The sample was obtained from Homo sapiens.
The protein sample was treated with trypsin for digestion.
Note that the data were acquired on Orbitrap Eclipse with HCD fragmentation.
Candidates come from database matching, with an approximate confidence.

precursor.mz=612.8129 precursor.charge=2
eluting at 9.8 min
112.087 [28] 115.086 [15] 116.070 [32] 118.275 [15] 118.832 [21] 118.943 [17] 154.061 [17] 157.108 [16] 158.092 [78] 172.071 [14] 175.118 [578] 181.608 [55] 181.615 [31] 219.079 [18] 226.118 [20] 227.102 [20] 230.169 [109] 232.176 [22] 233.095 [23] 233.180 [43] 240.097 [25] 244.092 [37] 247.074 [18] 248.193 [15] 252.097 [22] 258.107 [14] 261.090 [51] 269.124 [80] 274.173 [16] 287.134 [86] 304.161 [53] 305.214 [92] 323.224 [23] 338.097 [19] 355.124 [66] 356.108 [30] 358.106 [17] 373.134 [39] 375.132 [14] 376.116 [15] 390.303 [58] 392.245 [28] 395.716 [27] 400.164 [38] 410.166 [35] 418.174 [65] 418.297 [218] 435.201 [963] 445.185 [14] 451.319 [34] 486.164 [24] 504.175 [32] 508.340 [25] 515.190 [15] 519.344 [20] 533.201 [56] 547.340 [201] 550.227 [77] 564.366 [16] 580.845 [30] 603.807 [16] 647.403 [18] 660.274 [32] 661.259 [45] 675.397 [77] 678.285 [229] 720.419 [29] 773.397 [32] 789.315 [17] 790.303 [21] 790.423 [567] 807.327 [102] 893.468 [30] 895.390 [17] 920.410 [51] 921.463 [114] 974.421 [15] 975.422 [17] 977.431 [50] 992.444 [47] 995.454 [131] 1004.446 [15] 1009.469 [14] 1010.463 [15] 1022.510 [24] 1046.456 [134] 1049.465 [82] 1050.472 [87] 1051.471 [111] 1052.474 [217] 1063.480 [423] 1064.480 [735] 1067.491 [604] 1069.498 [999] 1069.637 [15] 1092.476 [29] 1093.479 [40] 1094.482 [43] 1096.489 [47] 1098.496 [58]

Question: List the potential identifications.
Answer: [+304.2071]-LEQDMER (confidence 99%)

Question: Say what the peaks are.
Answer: imm. R-NH3 at 112.087 | y1-H2O at 157.108 | y1-NH3 at 158.092 | y1 at 175.118 | int. DM-CO at 219.079 | int. ME-CO at 233.095 | int. EQ-H2O at 240.097 | int. QD at 244.092 | int. DM at 247.074 | int. EQ at 258.107 | int. ME at 261.090 | y2-NH3 at 287.134 | y2 at 304.161 | intact tag at 305.214 | int. EQD-H2O at 355.124 | int. DME-H2O at 358.106 | int. EQD at 373.134 | int. QDM at 375.132 | int. DME at 376.116 | a1 at 390.303 | y3-NH3 at 418.174 | b1 at 418.297 | y3 at 435.201 | int. EQDM at 504.175 | a2 at 519.344 | y4-NH3 at 533.201 | b2 at 547.340 | y4 at 550.227 | precursor-H2O^2+ at 603.807 | a3 at 647.403 | y5-H2O at 660.274 | y5-NH3 at 661.259 | b3 at 675.397 | y5 at 678.285 | b4-NH3 at 773.397 | y6-H2O at 789.315 | y6-NH3 at 790.303 | b4 at 790.423 | y6 at 807.327 | a5 at 893.468 | b5 at 921.463

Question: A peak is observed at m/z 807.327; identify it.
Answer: You are looking at y6 at m/z 807.327, which corresponds to the last 6 residues (EQDMER), charge 1+.